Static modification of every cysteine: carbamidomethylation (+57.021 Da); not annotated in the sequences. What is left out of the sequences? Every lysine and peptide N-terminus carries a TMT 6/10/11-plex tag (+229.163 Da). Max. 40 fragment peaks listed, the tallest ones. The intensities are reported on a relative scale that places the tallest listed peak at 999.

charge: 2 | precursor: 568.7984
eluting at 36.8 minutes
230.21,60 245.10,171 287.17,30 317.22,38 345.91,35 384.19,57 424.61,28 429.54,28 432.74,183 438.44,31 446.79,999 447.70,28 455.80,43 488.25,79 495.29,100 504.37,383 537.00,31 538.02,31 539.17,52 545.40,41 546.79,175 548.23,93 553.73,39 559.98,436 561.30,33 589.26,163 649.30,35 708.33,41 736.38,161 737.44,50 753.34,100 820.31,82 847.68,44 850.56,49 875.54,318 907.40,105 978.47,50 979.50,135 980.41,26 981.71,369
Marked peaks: y2 (245.10), b1 (317.22), y3-NH3 (384.19), b6²⁺ (446.79), b3 (488.25), b7²⁺ (495.29), y4 (548.23), precursor-H2O²⁺ (559.98), a4 (561.30), b4 (589.26), y5 (649.30), a5 (708.33), b5 (736.38), b5 M+1 (737.44), y7 (820.31)
Peptide call: SGNTFRPE - secure
Molecular formula: C46[13C]4H78N13[15N]O16
Monoisotopic mass: 1135.5825 Da
Intensity explained: 51%
Bond coverage: 6 of 7
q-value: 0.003
Neutral mass: 1135.582 Da
Peptide ends: one end was not made by the enzyme
Order not fixed by the main ion series: G2-N3

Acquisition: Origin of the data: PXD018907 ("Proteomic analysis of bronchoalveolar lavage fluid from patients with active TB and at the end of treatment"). The specimen is from Homo sapiens. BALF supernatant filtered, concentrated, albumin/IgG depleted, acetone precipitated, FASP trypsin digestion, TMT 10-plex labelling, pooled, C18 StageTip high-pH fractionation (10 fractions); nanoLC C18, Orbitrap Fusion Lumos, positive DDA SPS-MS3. Proteins were proteolysed with trypsin. Acquired on Orbitrap Fusion Lumos with CID. Fragments were measured at unit resolution, so match them within 0.5 m/z.